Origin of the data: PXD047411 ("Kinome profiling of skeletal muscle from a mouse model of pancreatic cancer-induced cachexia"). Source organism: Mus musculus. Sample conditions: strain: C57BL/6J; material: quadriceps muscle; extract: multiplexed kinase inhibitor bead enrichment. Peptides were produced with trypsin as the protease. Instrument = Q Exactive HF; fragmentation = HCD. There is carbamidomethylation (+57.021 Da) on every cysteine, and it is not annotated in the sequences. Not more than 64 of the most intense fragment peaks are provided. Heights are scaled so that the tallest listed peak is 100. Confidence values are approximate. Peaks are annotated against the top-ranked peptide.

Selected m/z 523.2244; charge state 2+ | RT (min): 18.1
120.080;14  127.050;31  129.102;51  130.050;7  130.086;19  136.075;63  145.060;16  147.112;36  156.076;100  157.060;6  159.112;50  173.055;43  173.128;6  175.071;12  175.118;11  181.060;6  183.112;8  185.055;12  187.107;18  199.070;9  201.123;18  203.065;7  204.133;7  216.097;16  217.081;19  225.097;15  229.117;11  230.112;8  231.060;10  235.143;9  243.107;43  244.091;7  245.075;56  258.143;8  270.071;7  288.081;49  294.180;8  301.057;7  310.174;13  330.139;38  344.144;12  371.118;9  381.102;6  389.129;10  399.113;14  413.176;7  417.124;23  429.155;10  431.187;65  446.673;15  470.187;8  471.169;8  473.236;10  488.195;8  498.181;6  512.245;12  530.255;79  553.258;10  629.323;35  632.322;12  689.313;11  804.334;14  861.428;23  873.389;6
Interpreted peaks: y1 (156.08) | y2 (243.11) | y3 (330.14) | y4 (431.19) | y5 (530.26) | y6 (629.32) | y8 (873.39) | b2 (173.06) | b3 (288.08) | b4 (417.12) | y2-H2O (225.10) | y4-H2O (413.18) | y5-H2O (512.25) | b3-H2O (270.07) | b4-H2O (399.11) | b5-H2O (498.18) | a2 (145.06) | a4 (389.13) | SS-H2O internal (157.06) | VT-CO internal (173.13) | SS internal (175.07) | VT-H2O internal (183.11) | VT internal (201.12) | DD-CO internal (203.07) | DE-CO internal (217.08) | EV internal (229.12) | DD internal (231.06) | DE internal (245.08) | DEV internal (344.14)
Sequence: GDDEVVTSSH
Confidence: 99%
PTMs: none | Elemental formula: C41H64N12O20 | Theoretical neutral mass: 1044.4360 Da | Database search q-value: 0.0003 | Protein: Titin (Ttn, A2ASS6) | Protein's organism: Mus musculus | Peptide ends: one end was not made by the enzyme